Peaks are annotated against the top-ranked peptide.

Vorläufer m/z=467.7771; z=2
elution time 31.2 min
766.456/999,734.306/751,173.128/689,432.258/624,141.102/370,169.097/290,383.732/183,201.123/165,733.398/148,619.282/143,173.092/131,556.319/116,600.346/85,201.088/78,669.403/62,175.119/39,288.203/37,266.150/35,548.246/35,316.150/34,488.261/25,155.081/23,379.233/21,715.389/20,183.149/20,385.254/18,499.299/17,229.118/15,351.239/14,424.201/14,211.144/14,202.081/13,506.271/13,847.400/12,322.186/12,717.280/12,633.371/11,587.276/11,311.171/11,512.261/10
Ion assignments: {"175.12": "y1", "288.20": "y2", "385.25": "y3", "499.30": "y4", "556.32": "y5", "669.40": "y6", "766.46": "y7", "383.73": "y7²⁺", "432.26": "y8²⁺", "169.10": "b2", "266.15": "b3", "379.23": "b4", "141.10": "a2", "351.24": "a4", "183.15": "PL-CO internal", "211.14": "PL internal"}
Peptide call: APPLGNPLR - 0.99
Modified residues: none | Molecular formula: C42H71N13O11 | Calculated monoisotopic mass: 933.5396 Da | Precursor error: +0.1 ppm | Intensity explained: 54%

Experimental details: Conditions of this sample: run type: standard. Acquired with HCD fragmentation. Sample: chemically synthesised peptides.